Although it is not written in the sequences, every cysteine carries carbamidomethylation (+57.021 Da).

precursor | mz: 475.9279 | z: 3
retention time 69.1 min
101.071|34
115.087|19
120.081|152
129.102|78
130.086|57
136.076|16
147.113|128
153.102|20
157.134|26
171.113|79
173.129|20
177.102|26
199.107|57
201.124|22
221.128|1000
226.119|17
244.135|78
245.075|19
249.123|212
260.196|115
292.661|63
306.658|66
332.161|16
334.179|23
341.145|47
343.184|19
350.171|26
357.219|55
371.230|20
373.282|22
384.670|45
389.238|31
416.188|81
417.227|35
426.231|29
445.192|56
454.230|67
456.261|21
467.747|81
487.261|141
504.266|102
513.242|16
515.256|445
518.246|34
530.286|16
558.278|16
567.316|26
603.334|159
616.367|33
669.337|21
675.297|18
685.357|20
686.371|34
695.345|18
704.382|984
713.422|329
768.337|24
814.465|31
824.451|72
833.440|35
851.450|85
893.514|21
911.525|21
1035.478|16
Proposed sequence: SRDGVPTPQDIIK [0.99]
PTMs: none | Calculated monoisotopic mass: 1424.7623 Da | Precursor error: -0.3 ppm | Measured neutral mass: 1424.762 Da
Matched peaks:
immonium Q 101.071
y1-H2O 129.102
y1-NH3 130.086
y1 147.113
b5-H2O^2 249.123
y2 260.196
b6^2 306.658
int PQD 341.145
y3 373.282
b4 416.188
int PQDI 454.230
y8^2 456.261
a5 487.261
b5 515.256
b10-H2O^2 518.246
int PQDII 567.316
y5 616.367
b7-H2O 695.345
y6 713.422
y7 814.465
y8-H2O 893.514
y8 911.525
b10-H2O 1035.478
Probable second peptide in the scan: TFTVDELK, 2+, precursor 476.75. Ions: b3 350.171, y3 389.238, y4 504.266, y5 603.334, y6 704.382, y7 851.450

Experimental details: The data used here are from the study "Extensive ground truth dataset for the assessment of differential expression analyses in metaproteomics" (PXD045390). Proteolytic enzyme: trypsin. Run on Orbitrap Exploris 480, fragmented with HCD.